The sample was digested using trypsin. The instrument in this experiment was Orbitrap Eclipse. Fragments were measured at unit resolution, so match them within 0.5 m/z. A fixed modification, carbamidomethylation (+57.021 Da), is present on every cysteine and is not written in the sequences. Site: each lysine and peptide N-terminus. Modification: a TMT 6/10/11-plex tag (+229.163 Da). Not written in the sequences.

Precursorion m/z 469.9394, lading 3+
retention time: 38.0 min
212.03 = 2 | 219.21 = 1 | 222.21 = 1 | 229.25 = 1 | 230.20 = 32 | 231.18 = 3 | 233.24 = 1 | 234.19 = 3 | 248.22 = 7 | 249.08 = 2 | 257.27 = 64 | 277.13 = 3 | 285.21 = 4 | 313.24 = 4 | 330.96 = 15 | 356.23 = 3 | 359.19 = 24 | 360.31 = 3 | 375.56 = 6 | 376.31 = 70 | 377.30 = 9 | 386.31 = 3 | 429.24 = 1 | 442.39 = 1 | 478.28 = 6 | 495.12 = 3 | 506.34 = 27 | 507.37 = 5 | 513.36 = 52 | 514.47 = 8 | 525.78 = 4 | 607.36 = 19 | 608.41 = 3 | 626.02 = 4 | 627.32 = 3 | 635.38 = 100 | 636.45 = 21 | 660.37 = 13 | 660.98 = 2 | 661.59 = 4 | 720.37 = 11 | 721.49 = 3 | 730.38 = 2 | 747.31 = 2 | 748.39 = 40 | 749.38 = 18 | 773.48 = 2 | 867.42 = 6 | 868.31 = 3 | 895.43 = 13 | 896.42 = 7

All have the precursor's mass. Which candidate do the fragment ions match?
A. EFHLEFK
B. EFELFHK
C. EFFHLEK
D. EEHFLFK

The answer is EFELFHK, option B. Series b and y, matched ions: 4 for A, 12 for B, 4 for C and 6 for D.

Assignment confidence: 99%
Marked peaks:
y2++: 257.27
y3++: 330.96
b1+: 359.19
b1+ 13C: 360.31
y1+: 376.31
y1+ 13C: 377.30
a2+: 478.28
b2+: 506.34
b2+ 13C: 507.37
y2+: 513.36
y2+ 13C: 514.47
y6++: 525.78
a3+: 607.36
b3+: 635.38
b3+ 13C: 636.45
y3+: 660.37
b4+: 748.39
b4+ 13C: 749.38
y4+: 773.48
b5+: 895.43
b5+ 13C: 896.42